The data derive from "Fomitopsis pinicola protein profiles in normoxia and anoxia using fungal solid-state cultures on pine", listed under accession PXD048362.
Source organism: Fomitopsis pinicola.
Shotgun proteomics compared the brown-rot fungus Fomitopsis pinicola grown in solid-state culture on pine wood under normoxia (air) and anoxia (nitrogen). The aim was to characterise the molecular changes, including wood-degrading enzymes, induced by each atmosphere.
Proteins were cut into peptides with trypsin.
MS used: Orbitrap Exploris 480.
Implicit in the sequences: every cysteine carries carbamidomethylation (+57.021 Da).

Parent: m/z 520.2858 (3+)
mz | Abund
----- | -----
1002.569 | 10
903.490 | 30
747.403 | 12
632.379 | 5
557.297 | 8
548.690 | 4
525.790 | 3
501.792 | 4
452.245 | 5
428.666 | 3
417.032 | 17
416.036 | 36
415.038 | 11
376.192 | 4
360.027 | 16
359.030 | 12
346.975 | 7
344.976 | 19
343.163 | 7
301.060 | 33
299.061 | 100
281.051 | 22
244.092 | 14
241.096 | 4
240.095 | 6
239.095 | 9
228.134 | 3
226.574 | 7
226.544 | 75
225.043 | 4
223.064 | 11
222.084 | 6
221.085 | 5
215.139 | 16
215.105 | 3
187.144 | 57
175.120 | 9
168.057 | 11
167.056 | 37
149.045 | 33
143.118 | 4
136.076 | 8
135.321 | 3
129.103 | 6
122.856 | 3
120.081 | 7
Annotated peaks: 175.120 -> y(1) +R, 632.379 -> y(5), 747.403 -> y(6) +D, 903.490 -> y(8) +GV, 452.245 -> y(8)^2+, 1002.569 -> y(9) +V, 501.792 -> y(9)^2+, 215.139 -> b(2) +TL, 557.297 -> b(5) +VDQ, 187.144 -> a(2), 343.163 -> internal VDQ
Assignment: TLVDQVGVDELSKR - 90%
PTMs: none | Share of listed intensity explained: 23% | Cleavages seen: 6 of 13 | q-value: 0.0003